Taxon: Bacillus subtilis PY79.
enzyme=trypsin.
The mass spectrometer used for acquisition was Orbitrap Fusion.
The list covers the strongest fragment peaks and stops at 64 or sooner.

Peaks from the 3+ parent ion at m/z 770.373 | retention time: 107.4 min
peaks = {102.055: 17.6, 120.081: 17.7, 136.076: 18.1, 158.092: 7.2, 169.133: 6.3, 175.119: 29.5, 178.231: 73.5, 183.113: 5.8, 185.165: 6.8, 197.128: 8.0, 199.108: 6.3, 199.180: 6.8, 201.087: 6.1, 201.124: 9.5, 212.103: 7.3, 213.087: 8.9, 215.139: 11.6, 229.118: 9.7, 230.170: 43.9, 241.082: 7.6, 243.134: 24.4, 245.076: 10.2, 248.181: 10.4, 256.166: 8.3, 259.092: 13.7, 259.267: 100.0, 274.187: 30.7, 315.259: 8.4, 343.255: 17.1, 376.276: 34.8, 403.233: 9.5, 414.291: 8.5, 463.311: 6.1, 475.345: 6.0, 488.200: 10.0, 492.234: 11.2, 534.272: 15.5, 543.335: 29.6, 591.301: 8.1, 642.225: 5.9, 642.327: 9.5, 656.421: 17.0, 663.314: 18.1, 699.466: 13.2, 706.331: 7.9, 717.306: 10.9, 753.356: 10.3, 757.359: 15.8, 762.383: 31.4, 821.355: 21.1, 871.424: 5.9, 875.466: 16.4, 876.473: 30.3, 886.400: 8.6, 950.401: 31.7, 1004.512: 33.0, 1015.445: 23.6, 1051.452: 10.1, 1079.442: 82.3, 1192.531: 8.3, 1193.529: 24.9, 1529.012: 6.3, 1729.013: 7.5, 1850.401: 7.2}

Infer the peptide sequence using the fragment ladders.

The precursor at m/z 770.373, charge 3+, has a neutral mass of 2308.097 Da.

y ladder as read from the C-terminus, with water plus a proton (19.018) as the base:
y1 175.119: +156.101 = R
y2 274.187: +99.068 = V
y3 403.233: +129.046 = E
y4 534.272: +131.039 = M
y5 663.314: +129.042 = E
y6 762.383: +99.069 = V
y7 875.466: +113.083 = L/I
y8 1004.512: +129.046 = E
MH+ - last y ion: 1304.59 = an unread stretch

Here is the b series, read from the N-terminus and starting from a proton (1.007):
b2 492.234: +491.227 = a gap, perhaps D + M(+15.99), or M + M, after taking off the terminal +229.16
b3 591.301: +99.067 = V
b4 706.331: +115.030 = D
b5 821.355: +115.024 = D
b6 950.401: +129.046 = E
b7 1079.442: +129.041 = E
b8 1192.531: +113.089 = L/I

The complement of y 1004.512 lies 113.07 from b 1192.531: L/I

So far the sequence reads (491.227 Da)VDDEELLELVEMEVR, with masses in place of the unread parts. Any L could be I.

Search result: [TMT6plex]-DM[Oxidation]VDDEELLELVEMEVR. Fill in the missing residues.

[TMT6plex]-DM[Oxidation] accounts for the 491.227 gap (calc. 491.225).
Total: 2308.102 Da calculated, 2308.097 Da from the precursor.

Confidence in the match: 0.99
Peak assignments:
immonium E	102.055
y1-NH3	158.092
y1	175.119
whole tag	230.170
y2	274.187
y3	403.233
b2	492.234
y4	534.272
b3	591.301
b4-CH4SO	642.327
y5	663.314
b4	706.331
b5-CH4SO	757.359
y6	762.383
b5	821.355
y7	875.466
b6-CH4SO	886.400
b6	950.401
y8	1004.512
b7-CH4SO	1015.445
a7	1051.452
b7	1079.442
b8	1192.531